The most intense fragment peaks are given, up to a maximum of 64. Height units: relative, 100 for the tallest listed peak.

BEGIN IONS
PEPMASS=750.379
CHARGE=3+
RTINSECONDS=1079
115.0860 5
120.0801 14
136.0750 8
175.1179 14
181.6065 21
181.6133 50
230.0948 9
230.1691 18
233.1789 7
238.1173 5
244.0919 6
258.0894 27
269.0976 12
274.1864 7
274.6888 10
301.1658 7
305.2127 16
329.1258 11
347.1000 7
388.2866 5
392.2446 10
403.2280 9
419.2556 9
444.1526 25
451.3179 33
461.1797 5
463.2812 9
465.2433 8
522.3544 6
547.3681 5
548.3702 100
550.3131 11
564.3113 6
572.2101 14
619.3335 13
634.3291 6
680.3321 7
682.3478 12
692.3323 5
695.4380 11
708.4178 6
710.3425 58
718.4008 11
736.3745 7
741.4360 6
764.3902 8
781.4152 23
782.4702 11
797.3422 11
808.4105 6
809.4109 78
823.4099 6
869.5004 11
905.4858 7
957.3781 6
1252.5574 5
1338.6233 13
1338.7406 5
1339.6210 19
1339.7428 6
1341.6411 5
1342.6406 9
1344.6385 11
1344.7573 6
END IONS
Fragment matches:
451.3179  y1
548.3702  y2
274.6888  y2²⁺
695.4380  y3
782.4702  y4
869.5004  y5
392.2446  b1
463.2812  b2
550.3131  b3
710.3425  b4
809.4109  b5
1252.5574  b9
692.3323  b4-H2O
682.3478  a4
781.4152  a5
230.0948  internal-PC[Carbamidomethyl]-CO
244.0919  internal-DQ
258.0894  internal-PC[Carbamidomethyl]
329.1258  internal-PC[Carbamidomethyl]A
347.1000  internal-C[Carbamidomethyl]AD
444.1526  internal-PC[Carbamidomethyl]AD
572.2101  internal-PC[Carbamidomethyl]ADQ
120.0801  Imm-F
305.2127  intact tag
Best candidate: [TMTpro]-SASC[Carbamidomethyl]VPC[Carbamidomethyl]ADQSSFPK[TMTpro]
Estimated probability: 0.99
PTMs: a TMTpro tag on the N-terminus, carbamidomethylation on C4, carbamidomethylation on C7 and a TMTpro tag on K15
Chemical formula: C83[13C]14H155N21[15N]4O31S2
Theoretical neutral mass: 2248.1113 Da
Matched intensity: 58%
Backbone bonds with an ion: 11 of 14
Source protein: Serotransferrin (TF, Q29443)
Residues: 173-187
Taxon: Bos taurus

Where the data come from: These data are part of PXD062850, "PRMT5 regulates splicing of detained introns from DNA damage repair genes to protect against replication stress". The biological source of the sample is Homo sapiens. Recorded for this sample: material: Merkel cell carcinoma cells. Digestion protease: trypsin. Fragmentation: HCD; instrument: Orbitrap Eclipse.